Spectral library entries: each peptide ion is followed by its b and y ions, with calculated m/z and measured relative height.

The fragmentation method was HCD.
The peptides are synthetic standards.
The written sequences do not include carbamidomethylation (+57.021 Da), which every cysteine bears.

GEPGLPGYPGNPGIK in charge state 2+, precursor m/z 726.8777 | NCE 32
147.113 1 y(1)
187.071 4 b(2)
284.124 2 b(3)
341.146 9 b(4)
414.271 16 y(4)
454.230 18 b(5)
500.267 21 y(10)^2
528.314 2 y(5)
556.809 3 y(11)^2
633.846 9 y(13)^2
682.388 41 y(7)
845.452 6 y(8)
902.473 9 y(9)
999.526 100 y(10)
1112.610 1 y(11)
1169.631 3 y(12)
1266.684 2 y(13)

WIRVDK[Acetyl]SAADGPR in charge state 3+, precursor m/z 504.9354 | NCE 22
175.119 6 y(1)
258.132 7 y(5)^2
272.172 19 y(2)
293.651 8 y(6)^2
300.171 8 b(2)
329.193 41 y(3)
337.167 2 y(7)^2
420.740 29 b(6)^2
444.220 54 y(4)
464.256 26 b(7)^2
499.775 21 b(8)^2
515.257 100 y(5)
529.267 2 y(10)^2
535.293 7 b(9)^2
586.294 39 y(6)
592.807 6 b(10)^2
607.318 25 y(11)^2
663.860 15 y(12)^2
670.367 8 b(5)
673.326 28 y(7)
840.473 9 b(6)
927.505 8 b(7)
998.542 5 b(8)

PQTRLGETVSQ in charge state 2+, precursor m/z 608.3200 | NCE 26
147.076 37 y(1)
226.119 11 b(2)
234.108 73 y(2)
333.177 4 y(3)
391.711 4 b(7)^2
434.225 4 y(4)
442.235 15 b(8)^2
483.267 8 b(4)
491.769 14 b(9)^2
535.285 19 b(10)^2
559.794 2 y(10)^2
653.373 3 b(6)
782.416 16 b(7)
883.463 25 b(8)
982.532 100 b(9)
990.521 20 y(9)
1069.564 38 b(10)
1118.580 8 y(10)

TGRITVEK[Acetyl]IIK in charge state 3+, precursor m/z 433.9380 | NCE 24
147.113 32 y(1)
260.197 21 y(2)
265.158 20 b(5)^2
314.692 5 b(6)^2
315.178 3 b(3)
373.281 14 y(3)
379.214 3 b(7)^2
386.252 4 y(6)^2
428.262 18 b(4)
464.267 17 b(8)^2
529.309 58 b(5)
543.386 45 y(4)
599.880 57 y(10)^2
628.378 30 b(6)
672.429 100 y(5)
771.497 29 y(6)
927.526 5 b(8)

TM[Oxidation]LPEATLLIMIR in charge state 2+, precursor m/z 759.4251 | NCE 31
175.119 4 y(1)
249.090 60 b(2)
362.174 18 b(3)
419.243 6 y(3)
532.328 4 y(4)
578.842 11 y(10)^2
635.384 5 y(11)^2
645.412 5 y(5)
758.496 5 y(6)
859.543 9 y(7)
930.581 10 y(8)
1059.623 8 y(9)
1156.676 100 y(10)
1269.760 16 y(11)